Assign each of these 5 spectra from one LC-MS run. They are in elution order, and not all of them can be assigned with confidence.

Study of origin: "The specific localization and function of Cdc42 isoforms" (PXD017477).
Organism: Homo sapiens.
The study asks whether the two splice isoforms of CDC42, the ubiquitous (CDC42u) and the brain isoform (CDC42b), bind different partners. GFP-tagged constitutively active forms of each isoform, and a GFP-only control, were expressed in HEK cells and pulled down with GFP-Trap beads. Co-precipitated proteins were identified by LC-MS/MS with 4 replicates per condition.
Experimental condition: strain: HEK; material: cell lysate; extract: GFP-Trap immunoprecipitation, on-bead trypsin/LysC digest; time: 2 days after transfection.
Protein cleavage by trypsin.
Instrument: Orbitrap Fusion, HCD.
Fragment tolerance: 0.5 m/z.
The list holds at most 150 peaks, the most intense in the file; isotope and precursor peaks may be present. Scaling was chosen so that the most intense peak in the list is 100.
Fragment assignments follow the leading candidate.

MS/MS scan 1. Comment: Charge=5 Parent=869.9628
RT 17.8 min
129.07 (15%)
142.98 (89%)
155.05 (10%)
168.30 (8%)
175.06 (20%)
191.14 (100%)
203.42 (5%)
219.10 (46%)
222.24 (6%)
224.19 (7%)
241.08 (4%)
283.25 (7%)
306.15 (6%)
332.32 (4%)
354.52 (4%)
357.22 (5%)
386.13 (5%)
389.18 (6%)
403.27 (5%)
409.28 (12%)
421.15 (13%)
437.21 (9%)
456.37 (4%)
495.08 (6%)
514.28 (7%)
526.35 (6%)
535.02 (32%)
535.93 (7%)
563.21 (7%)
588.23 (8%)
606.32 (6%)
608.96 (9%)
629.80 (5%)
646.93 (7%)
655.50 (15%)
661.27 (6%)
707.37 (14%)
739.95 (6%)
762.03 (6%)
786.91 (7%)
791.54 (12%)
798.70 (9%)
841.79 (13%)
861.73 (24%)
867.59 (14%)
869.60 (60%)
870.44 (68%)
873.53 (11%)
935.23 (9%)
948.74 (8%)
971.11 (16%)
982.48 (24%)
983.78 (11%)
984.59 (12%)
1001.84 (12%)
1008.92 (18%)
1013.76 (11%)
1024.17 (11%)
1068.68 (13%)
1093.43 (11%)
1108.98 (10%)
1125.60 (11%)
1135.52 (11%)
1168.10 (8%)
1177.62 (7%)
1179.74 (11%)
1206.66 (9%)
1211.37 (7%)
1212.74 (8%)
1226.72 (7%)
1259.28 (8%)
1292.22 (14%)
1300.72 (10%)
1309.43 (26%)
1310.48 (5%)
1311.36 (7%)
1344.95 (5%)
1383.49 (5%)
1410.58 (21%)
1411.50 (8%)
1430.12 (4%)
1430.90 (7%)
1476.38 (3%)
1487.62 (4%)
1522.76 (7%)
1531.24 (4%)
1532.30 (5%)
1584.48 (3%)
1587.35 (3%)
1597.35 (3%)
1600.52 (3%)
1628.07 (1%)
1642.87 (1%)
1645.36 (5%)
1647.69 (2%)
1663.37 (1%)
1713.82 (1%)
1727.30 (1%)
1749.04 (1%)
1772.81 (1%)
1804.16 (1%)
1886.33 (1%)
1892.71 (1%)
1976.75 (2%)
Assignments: 175.06 y1+; 409.28 y3+; 707.37 y6+; 535.02 y9++; 1125.60 y10+; 563.21 y10++; 655.50 y12++; 1476.38 y28++; 984.59 y28+++; 219.10 b2+; 306.15 b3+; 421.15 b4+; 873.53 y8-H3PO4+; 437.21 y8-H3PO4++; 514.28 y10-H3PO4++; 606.32 y12-H3PO4++; 403.27 b4-H2O+; 191.14 a2+; 948.74 y18++ or b17++; 1068.68 y9+ or b30-H2O+++; 1309.43 y12+ or y36+++
Top hit: SMSDPDQDFDKEPDSDSTKHSTPSNSSNPSGPPS(+79.97)PNSPHR [medium]; alternatively SMSDPDQDFDKEPDSDSTKHSTPSNSSNPSGPPSPNS(+79.97)PHR [very low]
Same sequence; the site is what is uncertain.

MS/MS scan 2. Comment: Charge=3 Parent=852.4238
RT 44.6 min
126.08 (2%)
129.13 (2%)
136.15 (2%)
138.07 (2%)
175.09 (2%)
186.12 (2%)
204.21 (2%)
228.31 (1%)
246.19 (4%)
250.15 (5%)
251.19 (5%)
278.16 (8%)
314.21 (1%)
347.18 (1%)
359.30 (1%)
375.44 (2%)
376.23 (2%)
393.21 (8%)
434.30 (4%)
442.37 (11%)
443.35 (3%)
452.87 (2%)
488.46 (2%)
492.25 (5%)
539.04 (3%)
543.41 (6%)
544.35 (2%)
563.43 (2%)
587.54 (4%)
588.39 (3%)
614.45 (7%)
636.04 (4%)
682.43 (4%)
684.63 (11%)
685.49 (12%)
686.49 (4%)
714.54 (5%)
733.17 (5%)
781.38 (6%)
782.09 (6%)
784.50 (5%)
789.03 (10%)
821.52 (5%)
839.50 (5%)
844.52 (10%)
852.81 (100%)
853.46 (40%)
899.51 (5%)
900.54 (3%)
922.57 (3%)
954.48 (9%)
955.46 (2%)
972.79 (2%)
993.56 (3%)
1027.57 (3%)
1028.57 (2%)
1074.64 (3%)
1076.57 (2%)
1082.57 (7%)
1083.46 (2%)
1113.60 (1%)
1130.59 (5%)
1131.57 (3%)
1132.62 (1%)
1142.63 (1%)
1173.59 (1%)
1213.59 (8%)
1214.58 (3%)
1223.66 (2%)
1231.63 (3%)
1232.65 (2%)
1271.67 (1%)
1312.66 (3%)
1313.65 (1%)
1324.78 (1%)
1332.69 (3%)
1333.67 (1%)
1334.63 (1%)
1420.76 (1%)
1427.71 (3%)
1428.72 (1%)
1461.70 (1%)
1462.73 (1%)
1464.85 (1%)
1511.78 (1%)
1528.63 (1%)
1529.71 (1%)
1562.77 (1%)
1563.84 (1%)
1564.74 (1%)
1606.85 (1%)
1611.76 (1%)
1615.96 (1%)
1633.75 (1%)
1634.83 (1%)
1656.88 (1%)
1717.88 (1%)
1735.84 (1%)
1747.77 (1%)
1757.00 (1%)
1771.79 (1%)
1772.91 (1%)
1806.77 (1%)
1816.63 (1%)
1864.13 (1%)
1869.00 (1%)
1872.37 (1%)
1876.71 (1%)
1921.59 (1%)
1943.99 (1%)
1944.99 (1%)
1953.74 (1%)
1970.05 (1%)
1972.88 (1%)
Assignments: 175.09 y1+; 246.19 y2+; 442.37 y4+; 543.41 y5+; 614.45 y6+; 685.49 y7+; 784.50 y8+; 899.51 y9+; 1027.57 y10+; 1130.59 y11+; 1231.63 y12+; 1332.69 y13+; 1461.70 y14+; 1562.77 y15+; 782.09 y15++; 126.08 b2++; 821.52 b9+; 922.57 b10+; 993.56 b11+; 1223.66 b13+; 1324.78 b14+; 1528.63 b16+; 1656.88 b17+; 1771.79 b18+; 228.31 y2-H2O+; 1113.60 y11-NH3+; 1076.57 b12-H2O+; 1511.78 b16-NH3+; 443.35 y4+ isotope; 544.35 y5+ isotope; 686.49 y7+ isotope; 900.54 y9+ isotope; 1028.57 y10+ isotope; 1131.57 y11+ isotope; 1232.65 y12+ isotope; 1333.67 y13+ isotope; 1462.73 y14+ isotope; 1529.71 b16+ isotope; 1563.84 y15+ isotope; 1772.91 b18+ isotope
Top hit: LHTAANAAATATETTCQDVAATPVAR [fairly high]

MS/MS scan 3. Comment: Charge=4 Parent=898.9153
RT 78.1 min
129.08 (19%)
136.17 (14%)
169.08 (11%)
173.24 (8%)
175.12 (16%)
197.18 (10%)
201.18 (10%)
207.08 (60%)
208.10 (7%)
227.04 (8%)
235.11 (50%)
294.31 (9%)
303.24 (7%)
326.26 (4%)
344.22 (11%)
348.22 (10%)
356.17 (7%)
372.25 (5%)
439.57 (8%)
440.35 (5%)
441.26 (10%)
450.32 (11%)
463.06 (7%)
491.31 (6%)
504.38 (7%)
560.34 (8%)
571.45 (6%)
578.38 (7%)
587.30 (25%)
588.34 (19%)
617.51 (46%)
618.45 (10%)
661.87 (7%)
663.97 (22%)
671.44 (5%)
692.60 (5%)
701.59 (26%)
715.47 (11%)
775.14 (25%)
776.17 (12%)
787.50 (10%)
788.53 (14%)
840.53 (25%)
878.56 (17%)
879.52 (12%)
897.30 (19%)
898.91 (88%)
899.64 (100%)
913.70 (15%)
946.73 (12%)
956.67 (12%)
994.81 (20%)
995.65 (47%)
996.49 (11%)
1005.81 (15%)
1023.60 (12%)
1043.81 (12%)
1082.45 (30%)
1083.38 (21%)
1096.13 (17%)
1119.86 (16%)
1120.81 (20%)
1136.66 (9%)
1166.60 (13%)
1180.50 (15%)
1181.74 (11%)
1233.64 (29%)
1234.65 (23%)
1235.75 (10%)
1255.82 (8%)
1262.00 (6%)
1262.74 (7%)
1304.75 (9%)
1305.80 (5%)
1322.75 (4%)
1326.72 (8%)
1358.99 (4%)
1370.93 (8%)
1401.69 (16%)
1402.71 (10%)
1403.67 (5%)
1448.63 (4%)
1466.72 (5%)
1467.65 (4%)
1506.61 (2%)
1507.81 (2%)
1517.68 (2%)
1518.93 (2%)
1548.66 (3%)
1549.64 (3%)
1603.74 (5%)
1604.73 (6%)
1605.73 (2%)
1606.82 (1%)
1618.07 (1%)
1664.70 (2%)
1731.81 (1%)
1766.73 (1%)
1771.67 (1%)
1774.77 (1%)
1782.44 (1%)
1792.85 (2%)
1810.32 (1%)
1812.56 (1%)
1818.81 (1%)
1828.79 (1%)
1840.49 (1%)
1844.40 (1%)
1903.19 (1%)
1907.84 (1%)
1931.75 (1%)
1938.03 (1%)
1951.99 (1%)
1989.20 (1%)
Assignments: 175.12 y1+; 303.24 y2+; 450.32 y3+; 587.30 y4+; 294.31 y4++; 715.47 y5+; 878.56 y6+; 504.38 y7++; 1136.66 y8+; 1233.64 y9+; 617.51 y9++; 1304.75 y10+; 1401.69 y11+; 701.59 y11++; 1548.66 y12+; 775.14 y12++; 1792.85 y14+; 946.73 y15++; 994.81 y16++; 663.97 y16+++; 1262.00 y20++; 913.70 y22+++; 1507.81 y24++; 1005.81 y24+++; 1043.81 y25+++; 1082.45 y26+++; 1119.86 y27+++; 235.11 b2+; 348.22 b3+; 578.38 b5+; 1466.72 b12+; 1603.74 b13+; 1096.13 b18++; 1448.63 b12-H2O+; 207.08 a2+; 787.50 y19+++ or b20+++; 956.67 y23+++ or b16-NH3++; 1180.50 y19++ or b20++; 136.17 Y immonium; 1234.65 y9+ isotope; 1305.80 y10+ isotope; 1402.71 y11+ isotope; 1467.65 b12+ isotope; 1549.64 y12+ isotope
Top hit: SFLDDFESKYSFHPVEDFPAPEEYKHFQR selected as M+1 [high]
Mods: none; Molecular formula: C168H227N39O50; Bonds covered: 22 of 28; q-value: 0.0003; Order taken from the database: S1-F2, F6-E7, S8-K9, Y10-F12, E16-D17

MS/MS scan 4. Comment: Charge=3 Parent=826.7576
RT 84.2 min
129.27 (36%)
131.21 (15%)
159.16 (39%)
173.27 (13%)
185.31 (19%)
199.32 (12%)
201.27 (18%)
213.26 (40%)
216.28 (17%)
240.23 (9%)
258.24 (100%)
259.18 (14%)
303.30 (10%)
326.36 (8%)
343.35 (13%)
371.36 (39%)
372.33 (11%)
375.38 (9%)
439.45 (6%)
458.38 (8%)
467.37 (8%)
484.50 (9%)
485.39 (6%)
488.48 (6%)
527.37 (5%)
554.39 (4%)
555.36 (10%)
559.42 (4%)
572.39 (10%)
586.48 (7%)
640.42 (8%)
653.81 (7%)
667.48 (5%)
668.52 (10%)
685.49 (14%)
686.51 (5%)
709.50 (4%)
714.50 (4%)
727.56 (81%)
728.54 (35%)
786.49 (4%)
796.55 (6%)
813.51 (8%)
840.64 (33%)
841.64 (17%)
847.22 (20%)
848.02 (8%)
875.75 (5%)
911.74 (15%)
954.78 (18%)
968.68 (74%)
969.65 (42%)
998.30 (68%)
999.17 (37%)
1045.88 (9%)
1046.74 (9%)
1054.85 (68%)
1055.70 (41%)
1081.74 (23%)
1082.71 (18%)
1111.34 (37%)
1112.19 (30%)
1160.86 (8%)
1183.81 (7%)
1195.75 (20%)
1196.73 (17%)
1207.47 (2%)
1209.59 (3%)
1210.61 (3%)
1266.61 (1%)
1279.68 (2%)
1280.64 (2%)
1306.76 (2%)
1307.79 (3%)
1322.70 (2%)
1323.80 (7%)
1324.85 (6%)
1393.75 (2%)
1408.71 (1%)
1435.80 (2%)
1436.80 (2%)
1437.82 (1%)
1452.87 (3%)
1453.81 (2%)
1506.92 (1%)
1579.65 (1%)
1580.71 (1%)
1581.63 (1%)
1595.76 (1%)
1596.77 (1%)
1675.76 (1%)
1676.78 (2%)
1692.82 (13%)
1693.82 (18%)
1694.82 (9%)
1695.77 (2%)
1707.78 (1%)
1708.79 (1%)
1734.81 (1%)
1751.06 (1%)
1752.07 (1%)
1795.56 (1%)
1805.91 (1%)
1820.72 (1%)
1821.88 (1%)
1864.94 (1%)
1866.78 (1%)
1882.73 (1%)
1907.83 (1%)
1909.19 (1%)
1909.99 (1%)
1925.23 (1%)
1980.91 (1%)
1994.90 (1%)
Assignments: no ion series assigned
Top hit: unidentified

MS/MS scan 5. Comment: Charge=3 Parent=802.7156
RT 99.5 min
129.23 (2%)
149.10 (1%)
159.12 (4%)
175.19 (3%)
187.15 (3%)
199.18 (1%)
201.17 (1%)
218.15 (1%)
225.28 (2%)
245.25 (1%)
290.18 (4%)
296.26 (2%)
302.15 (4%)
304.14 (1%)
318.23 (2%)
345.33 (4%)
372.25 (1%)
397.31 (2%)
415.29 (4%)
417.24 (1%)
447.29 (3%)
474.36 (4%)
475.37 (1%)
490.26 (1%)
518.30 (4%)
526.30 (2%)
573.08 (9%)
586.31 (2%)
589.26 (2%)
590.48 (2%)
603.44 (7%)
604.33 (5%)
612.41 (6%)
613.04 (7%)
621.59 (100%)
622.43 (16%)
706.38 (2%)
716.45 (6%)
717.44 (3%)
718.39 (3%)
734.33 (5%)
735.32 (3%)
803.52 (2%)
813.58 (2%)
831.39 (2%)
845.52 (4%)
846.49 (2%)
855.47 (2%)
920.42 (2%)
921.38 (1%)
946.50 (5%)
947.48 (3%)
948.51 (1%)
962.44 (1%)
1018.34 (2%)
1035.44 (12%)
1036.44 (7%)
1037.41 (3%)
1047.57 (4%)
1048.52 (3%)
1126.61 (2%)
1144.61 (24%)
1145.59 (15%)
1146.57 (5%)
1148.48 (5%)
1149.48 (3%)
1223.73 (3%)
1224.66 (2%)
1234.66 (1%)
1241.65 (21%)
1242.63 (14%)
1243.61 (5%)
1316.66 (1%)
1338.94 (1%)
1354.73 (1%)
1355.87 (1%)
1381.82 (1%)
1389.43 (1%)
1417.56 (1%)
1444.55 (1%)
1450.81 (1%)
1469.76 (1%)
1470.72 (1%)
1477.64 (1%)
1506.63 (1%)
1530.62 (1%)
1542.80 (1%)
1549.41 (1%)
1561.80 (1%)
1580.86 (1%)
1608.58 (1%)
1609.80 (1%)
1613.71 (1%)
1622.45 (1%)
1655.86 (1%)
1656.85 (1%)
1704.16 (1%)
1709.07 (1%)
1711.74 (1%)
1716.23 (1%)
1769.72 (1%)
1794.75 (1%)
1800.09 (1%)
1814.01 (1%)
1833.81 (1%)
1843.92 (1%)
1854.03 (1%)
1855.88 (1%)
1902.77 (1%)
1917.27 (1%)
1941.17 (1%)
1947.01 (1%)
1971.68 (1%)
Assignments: 175.19 y1+; 345.33 y3+; 474.36 y4+; 603.44 y5+; 302.15 y5++; 716.45 y6+; 845.52 y7+; 946.50 y8+; 1047.57 y9+; 1144.61 y10+; 573.08 y10++; 1241.65 y11+; 621.59 y11++; 1655.86 y15+; 1126.61 y10-H2O+; 1223.73 y11-H2O+; 612.41 y11-H2O++; 475.37 y4+ isotope; 717.44 y6+ isotope; 846.49 y7+ isotope; 947.48 y8+ isotope; 1048.52 y9+ isotope; 1145.59 y10+ isotope; 1242.63 y11+ isotope; 1656.85 y15+ isotope
Top hit: WM[+15.9949]EACLGEDLPPTTELEEGLR selected as M+1 [fairly high]; alternatively WMEACLGEDLP[+15.9949]PTTELEEGLR selected as M+1 [very low]
Same sequence; the site is what is uncertain.